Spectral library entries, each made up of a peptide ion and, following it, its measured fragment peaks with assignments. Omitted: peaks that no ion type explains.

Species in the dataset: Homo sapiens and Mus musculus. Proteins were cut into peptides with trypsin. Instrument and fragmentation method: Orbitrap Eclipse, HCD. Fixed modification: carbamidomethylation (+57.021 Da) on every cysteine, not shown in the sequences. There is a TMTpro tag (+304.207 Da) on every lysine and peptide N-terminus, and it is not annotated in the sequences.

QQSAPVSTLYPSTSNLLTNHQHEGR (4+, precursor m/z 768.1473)
m/z=136.0757; int=15; ann=imm. Y
m/z=167.0815; int=5; ann=PS-H2O internal
m/z=169.1336; int=28; ann=PV-CO internal
m/z=175.1190; int=6; ann=y1
m/z=185.0921; int=6; ann=PS internal
m/z=197.1285; int=17; ann=PV internal
m/z=232.1405; int=15; ann=y2
m/z=266.1501; int=14; ann=PVS-H2O internal
m/z=284.1607; int=19; ann=PVS internal
m/z=305.2147; int=11; ann=cleaved tag
m/z=361.1833; int=7; ann=y3
m/z=385.2083; int=4; ann=PVST internal
m/z=405.2785; int=6; ann=a1
m/z=433.2734; int=30; ann=b1
m/z=481.2161; int=4; ann=y4-NH3
m/z=487.2154; int=4; ann=PSTSN internal
m/z=498.2423; int=15; ann=y4
m/z=561.3319; int=20; ann=b2
m/z=600.2991; int=6; ann=PSTSNL internal
m/z=620.3691; int=4; ann=a3
m/z=626.3013; int=11; ann=y5
m/z=630.3534; int=19; ann=b3-H2O
m/z=648.3641; int=32; ann=b3
m/z=691.4061; int=15; ann=a4
m/z=701.3908; int=14; ann=b4-H2O
m/z=719.4010; int=100; ann=b4
m/z=763.3597; int=13; ann=y6
m/z=837.4057; int=7; ann=y15-NH3^2
m/z=845.9156; int=13; ann=y15^2
m/z=846.4169; int=23; ann=y15^2 isotope
m/z=877.4018; int=14; ann=y7
m/z=915.5217; int=9; ann=b6
m/z=927.4465; int=4; ann=y16^2
m/z=927.9490; int=8; ann=y16^2 isotope
m/z=961.4275; int=5; ann=y8-NH3
m/z=978.4496; int=30; ann=y8
m/z=1074.5114; int=5; ann=y9-NH3
m/z=1085.5905; int=8; ann=b8-H2O
m/z=1091.5333; int=24; ann=y9
m/z=1204.6172; int=9; ann=y10
m/z=1318.6605; int=6; ann=y11
m/z=1319.6625; int=6; ann=y11 isotope
m/z=1405.6941; int=6; ann=y12
m/z=1406.6952; int=6; ann=y12 isotope
m/z=1593.7708; int=4; ann=y14
m/z=1594.7739; int=5; ann=y14 isotope
m/z=1690.8236; int=9; ann=y15
m/z=1691.8276; int=14; ann=y15 isotope
Posterior probability: 0.99

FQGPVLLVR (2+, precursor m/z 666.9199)
m/z=120.0807; int=16; ann=imm. F
m/z=158.0924; int=12; ann=y1-NH3
m/z=175.1190; int=100; ann=y1
m/z=254.1502; int=14; ann=GPV internal
m/z=257.1610; int=15; ann=y2-NH3
m/z=274.1873; int=12; ann=y2
m/z=305.2147; int=33; ann=cleaved tag
m/z=310.2128; int=18; ann=PVL internal
m/z=367.2343; int=15; ann=GPVL internal
m/z=370.2453; int=10; ann=y3-NH3
m/z=382.2091; int=9; ann=QGPV internal
m/z=387.2720; int=10; ann=y3
m/z=423.2973; int=10; ann=PVLL internal
m/z=424.2885; int=29; ann=a1
m/z=452.2833; int=36; ann=b1
m/z=500.3560; int=13; ann=y4
m/z=580.3423; int=30; ann=b2
m/z=637.3632; int=80; ann=b3
m/z=679.4507; int=9; ann=y6-NH3
m/z=696.4774; int=20; ann=y6
m/z=736.4717; int=12; ann=y7-NH3
m/z=753.4981; int=42; ann=y7
m/z=805.4888; int=23; ann=a5
m/z=833.4843; int=77; ann=b5
m/z=864.5316; int=14; ann=y8-NH3
m/z=881.5568; int=31; ann=y8
m/z=918.5729; int=8; ann=a6
m/z=946.5676; int=49; ann=b6
m/z=1059.6542; int=12; ann=b7
Posterior probability: 0.99

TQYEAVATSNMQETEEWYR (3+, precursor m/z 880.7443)
m/z=136.0757; int=47; ann=imm. Y
m/z=143.1179; int=5; ann=AV-CO internal
m/z=158.0925; int=7; ann=y1-NH3
m/z=159.0917; int=9; ann=imm. W
m/z=171.1128; int=5; ann=AV internal
m/z=173.0921; int=7; ann=AT internal
m/z=175.1190; int=33; ann=y1
m/z=202.0823; int=7; ann=SN internal
m/z=213.0871; int=5; ann=ET-H2O internal
m/z=231.0976; int=6; ann=ET internal
m/z=258.1086; int=6; ann=QE internal
m/z=293.1134; int=13; ann=YE internal
m/z=305.2147; int=9; ann=cleaved tag
m/z=321.1560; int=10; ann=y2-NH3
m/z=338.1826; int=17; ann=y2
m/z=342.1299; int=5; ann=ETE-H2O internal
m/z=360.1404; int=7; ann=ETE internal
m/z=406.2625; int=25; ann=b1
m/z=506.3260; int=5; ann=a2
m/z=507.2357; int=5; ann=y3-NH3
m/z=516.3105; int=9; ann=b2-H2O
m/z=524.2623; int=24; ann=y3
m/z=534.3212; int=100; ann=b2
m/z=653.3047; int=20; ann=y4
m/z=669.3896; int=11; ann=a3
m/z=697.3842; int=60; ann=b3
m/z=782.3474; int=8; ann=y5
m/z=798.4318; int=11; ann=a4
m/z=826.4269; int=76; ann=b4
m/z=869.4691; int=8; ann=a5
m/z=883.3943; int=22; ann=y6
m/z=897.4634; int=100; ann=b5
m/z=994.4256; int=5; ann=y7-H2O
m/z=995.4280; int=6; ann=y7-H2O isotope
m/z=996.5321; int=21; ann=b6
m/z=1012.4366; int=18; ann=y7
m/z=1067.5685; int=9; ann=b7
m/z=1123.4741; int=10; ann=y8-NH3
m/z=1140.4954; int=17; ann=y8
m/z=1271.5352; int=11; ann=y9
m/z=1272.5385; int=11; ann=y9 isotope
m/z=1385.5771; int=7; ann=y10
m/z=1386.5811; int=10; ann=y10 isotope
m/z=1472.6106; int=7; ann=y11
m/z=1644.6969; int=5; ann=y13
m/z=1645.6958; int=8; ann=y13 isotope
Posterior probability: 0.99

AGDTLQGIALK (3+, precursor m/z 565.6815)
m/z=143.1178; int=7; ann=GI-CO internal
m/z=171.1128; int=4; ann=GI internal
m/z=186.0873; int=9; ann=QG internal
m/z=242.1499; int=5; ann=LQ internal
m/z=305.2146; int=19; ann=cleaved tag
m/z=376.2518; int=10; ann=b1
m/z=433.2734; int=9; ann=b2
m/z=451.3203; int=100; ann=y1
m/z=548.3005; int=47; ann=b3
m/z=621.3533; int=5; ann=a4
m/z=631.3376; int=23; ann=b4-H2O
m/z=635.4417; int=34; ann=y3
m/z=649.3482; int=76; ann=b4
m/z=734.4373; int=9; ann=a5
m/z=744.4219; int=6; ann=b5-H2O
m/z=748.5259; int=7; ann=y4
m/z=762.4321; int=34; ann=b5
m/z=805.5467; int=6; ann=y5
m/z=890.4910; int=10; ann=b6
m/z=947.5117; int=23; ann=b7
Posterior probability: 0.99